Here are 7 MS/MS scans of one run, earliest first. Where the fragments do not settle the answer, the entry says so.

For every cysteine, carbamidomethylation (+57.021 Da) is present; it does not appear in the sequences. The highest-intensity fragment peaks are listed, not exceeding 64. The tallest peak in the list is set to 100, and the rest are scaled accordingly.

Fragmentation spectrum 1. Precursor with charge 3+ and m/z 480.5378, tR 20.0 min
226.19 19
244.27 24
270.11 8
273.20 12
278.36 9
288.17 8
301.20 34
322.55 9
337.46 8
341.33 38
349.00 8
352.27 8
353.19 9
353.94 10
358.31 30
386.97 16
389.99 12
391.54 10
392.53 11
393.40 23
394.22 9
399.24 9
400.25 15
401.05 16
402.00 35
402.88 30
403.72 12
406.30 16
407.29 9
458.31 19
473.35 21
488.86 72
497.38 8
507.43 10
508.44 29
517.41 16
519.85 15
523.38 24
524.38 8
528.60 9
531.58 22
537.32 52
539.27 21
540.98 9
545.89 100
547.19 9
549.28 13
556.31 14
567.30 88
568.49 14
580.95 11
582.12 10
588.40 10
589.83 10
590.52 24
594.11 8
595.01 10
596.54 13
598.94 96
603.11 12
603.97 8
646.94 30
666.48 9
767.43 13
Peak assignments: -
First choice: none found
Observed mass: 1438.592 Da

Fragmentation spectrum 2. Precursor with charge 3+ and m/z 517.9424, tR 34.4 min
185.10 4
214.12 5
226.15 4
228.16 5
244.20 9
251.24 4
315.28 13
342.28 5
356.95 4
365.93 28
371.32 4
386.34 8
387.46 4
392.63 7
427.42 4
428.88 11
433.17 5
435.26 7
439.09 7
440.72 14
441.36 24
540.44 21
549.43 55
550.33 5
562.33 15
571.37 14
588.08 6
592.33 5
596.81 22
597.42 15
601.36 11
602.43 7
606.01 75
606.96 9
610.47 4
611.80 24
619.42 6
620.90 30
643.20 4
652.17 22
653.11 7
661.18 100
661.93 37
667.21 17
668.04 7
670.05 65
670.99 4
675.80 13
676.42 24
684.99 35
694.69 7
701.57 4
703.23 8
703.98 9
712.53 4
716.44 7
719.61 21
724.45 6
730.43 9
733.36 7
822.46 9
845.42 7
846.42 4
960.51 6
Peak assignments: -
First choice: none found
Observed mass: 1550.805 Da

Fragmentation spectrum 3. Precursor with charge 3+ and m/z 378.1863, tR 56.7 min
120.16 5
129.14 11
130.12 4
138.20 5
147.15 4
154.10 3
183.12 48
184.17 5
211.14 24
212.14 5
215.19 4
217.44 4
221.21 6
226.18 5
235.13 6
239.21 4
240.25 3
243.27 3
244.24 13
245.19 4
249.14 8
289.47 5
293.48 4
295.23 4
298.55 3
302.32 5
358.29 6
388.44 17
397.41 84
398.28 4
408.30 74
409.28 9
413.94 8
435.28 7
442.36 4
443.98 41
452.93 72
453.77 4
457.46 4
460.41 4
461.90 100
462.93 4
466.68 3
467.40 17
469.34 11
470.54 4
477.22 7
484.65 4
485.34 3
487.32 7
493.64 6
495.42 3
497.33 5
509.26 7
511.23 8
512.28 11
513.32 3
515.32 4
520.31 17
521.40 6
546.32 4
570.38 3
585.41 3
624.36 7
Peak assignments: -
First choice: unidentified
Observed mass: 1131.537 Da

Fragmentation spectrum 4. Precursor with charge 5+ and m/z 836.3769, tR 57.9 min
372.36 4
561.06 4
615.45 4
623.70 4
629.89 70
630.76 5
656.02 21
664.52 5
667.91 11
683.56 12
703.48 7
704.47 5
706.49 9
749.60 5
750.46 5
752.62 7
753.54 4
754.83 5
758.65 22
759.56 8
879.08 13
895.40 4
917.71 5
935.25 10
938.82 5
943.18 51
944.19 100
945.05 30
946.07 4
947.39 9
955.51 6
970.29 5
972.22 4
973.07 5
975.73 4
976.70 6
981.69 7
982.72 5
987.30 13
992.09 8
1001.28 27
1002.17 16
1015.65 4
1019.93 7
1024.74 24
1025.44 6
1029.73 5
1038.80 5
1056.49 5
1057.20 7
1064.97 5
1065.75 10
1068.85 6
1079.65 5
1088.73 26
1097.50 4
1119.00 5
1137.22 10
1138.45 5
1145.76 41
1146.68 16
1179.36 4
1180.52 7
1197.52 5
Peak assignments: -
First choice: unidentified
Observed mass: 4176.848 Da

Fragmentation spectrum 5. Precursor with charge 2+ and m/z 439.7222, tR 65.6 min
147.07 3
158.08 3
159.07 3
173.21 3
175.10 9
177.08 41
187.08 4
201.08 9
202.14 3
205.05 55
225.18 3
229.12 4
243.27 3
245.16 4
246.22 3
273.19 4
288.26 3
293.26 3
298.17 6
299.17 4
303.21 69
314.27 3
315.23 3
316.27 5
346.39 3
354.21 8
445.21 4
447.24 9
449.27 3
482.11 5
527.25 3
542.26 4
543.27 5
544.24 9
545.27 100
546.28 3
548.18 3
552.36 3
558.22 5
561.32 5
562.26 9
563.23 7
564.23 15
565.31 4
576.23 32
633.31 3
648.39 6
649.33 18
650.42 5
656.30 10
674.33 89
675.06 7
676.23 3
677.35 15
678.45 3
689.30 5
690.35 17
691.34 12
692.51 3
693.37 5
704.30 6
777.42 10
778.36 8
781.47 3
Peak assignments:
| m/z | ion |
|---|---|
| 175.10 | y1 |
| 303.21 | y3 |
| 545.27 | y5 |
| 674.33 | y6 |
| 205.05 | b2 |
| 447.24 | b4 |
| 576.23 | b5 |
| 633.31 | b6 |
| 704.30 | b7 |
| 158.08 | y1-NH3 |
| 229.12 | y2-NH3 |
| 527.25 | y5-H2O |
| 656.30 | y6-H2O |
| 187.08 | b2-H2O |
| 558.22 | b5-H2O |
| 177.08 | a2 |
| 546.28 | y5 M+1 |
First choice: GFELEGAR
Probability: 0.90
Competing matches: n/a
Formula: C38H59N11O13
Observed mass: 877.430 Da

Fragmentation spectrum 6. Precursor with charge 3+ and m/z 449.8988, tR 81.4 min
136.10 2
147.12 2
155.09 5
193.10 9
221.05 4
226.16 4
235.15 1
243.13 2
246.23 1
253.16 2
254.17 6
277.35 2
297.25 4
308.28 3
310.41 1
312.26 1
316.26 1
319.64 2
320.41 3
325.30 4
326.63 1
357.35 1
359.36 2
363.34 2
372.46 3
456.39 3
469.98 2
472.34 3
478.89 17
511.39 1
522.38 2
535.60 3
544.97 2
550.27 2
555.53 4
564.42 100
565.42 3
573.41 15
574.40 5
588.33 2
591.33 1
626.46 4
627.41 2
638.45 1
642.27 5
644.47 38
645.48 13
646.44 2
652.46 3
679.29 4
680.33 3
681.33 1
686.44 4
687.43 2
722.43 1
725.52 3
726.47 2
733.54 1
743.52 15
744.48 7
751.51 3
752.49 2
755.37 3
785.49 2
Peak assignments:
| m/z | ion |
|---|---|
| 522.38 | y4 |
| 478.89 | y8^2 |
| 564.42 | y10^2 |
| 221.05 | b2 |
| 626.46 | b6 |
| 193.10 | a2 |
| 136.10 | imm Y |
| 627.41 | b6 M+1 |
First choice: GYGNPHSLISFR
Probability: 0.80
Competing matches: n/a
Observed mass: 1346.675 Da

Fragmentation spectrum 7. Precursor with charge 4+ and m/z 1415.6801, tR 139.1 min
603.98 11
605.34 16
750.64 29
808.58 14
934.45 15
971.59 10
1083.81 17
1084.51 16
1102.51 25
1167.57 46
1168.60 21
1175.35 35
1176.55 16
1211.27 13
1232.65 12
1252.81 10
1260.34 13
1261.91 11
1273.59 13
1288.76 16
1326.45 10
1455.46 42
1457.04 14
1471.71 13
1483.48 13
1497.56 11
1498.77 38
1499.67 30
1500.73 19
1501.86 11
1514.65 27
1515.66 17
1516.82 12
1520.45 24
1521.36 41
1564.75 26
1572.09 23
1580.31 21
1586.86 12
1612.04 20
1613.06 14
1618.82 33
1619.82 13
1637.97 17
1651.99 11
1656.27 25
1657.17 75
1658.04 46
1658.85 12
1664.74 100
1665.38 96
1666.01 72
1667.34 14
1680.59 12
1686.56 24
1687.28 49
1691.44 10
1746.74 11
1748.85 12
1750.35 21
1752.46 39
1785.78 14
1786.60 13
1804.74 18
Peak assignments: -
First choice: no confident match
Observed mass: 5658.691 Da

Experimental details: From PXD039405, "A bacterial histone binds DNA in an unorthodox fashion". Recorded for this sample: organism: Bdellovibrio bacteriovorus; material: cells; extract: sucrose gradient top fraction (soluble cytosolic proteins); method: LTQ Orbitrap Velos, CID, 120 min stepped gradient. The digest was prepared with trypsin. Dissociation method: CID. MS2 resolution: low (0.5 m/z tolerance).